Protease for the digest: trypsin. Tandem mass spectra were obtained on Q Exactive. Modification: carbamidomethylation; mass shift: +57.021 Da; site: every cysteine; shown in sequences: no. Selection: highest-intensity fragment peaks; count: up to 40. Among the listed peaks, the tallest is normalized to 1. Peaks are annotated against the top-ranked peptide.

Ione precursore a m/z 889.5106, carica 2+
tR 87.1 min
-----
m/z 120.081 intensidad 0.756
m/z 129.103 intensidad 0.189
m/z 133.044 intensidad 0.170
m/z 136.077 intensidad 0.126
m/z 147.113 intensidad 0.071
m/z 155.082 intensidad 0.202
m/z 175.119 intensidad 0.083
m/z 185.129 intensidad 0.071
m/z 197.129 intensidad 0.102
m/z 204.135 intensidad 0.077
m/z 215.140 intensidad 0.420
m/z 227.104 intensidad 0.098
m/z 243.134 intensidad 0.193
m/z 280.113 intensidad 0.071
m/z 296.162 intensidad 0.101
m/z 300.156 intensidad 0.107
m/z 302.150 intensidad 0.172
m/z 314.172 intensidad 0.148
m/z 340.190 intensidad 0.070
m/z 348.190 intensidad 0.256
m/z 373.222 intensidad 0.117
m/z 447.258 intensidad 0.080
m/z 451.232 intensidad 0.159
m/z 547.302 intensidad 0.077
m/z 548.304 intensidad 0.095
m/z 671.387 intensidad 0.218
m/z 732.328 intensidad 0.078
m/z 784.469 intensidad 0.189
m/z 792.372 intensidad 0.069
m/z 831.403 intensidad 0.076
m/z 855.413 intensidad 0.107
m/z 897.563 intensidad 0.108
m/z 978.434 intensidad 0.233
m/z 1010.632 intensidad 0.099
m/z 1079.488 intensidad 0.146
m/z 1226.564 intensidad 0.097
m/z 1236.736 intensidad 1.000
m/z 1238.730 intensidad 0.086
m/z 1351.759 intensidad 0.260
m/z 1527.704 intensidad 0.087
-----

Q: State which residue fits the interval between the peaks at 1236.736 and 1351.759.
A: With a residue mass of 115.027, aspartate (D) matches the gap of 115.023.

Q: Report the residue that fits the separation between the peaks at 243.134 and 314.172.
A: Taking the difference yields 71.038, in agreement with alanine (A), residue mass 71.037.

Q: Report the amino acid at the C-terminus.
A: R = arginine.

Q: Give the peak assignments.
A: 1236.736 y11 | 215.140 a2 | 1351.759 y12 | 671.387 y6 | 243.134 b2 | 784.469 y7 | 314.172 b3 | 373.222 y3 | 897.563 y8 | 300.156 internal ALD | 296.162 b3-H2O | 1010.632 y9 | 227.104 internal PE | 175.119 y1 | 185.129 internal IA | 340.190 internal PEL

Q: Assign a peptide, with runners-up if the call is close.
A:
- EIALDPELLIAVQPTR | 99%
Probable co-eluting peptide: CKIEGSGVCFPGFFTGEEDTVGSGK (3+, m/z 889.07): 147.113 y1 | 204.135 y2 | 348.190 y4 | 447.258 y5 | 548.304 y6 | 792.372 y8 | 831.403 b8 | 978.434 y10 | 1079.488 y11 | 1226.564 y12 | 1527.704 y15